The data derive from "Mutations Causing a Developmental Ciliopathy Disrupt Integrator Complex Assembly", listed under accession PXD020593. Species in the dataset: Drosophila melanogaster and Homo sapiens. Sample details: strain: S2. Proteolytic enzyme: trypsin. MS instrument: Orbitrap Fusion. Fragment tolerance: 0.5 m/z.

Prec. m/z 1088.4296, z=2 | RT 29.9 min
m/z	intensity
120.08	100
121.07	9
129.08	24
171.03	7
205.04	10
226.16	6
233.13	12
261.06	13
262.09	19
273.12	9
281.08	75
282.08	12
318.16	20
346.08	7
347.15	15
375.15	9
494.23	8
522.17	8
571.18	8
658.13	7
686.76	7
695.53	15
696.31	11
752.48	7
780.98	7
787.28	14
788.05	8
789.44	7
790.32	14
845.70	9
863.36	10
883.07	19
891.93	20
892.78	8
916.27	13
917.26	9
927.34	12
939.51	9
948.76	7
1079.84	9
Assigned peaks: {"Imm-F": 120.08, "b2": 226.16, "y2": 281.08, "b5": 571.18, "b6": 658.13, "b7": 787.28, "b15++": 863.36, "b16++": 891.93, "b8": 916.27, "b8 iso1": 917.26}
Best match: KPESESEEEDDDMGFGLFD
Assignment confidence: almost certain
Formula: C91H130N20O40S | Monoisotopic mass: 2174.8474 Da | Mass error: -1.3 ppm | Share of listed intensity explained: 44% | Bonds covered: 8 of 18 | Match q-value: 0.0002 | Protein: Large ribosomal subunit protein uL10 (RpLP0, P19889) | Protein positions: 299-317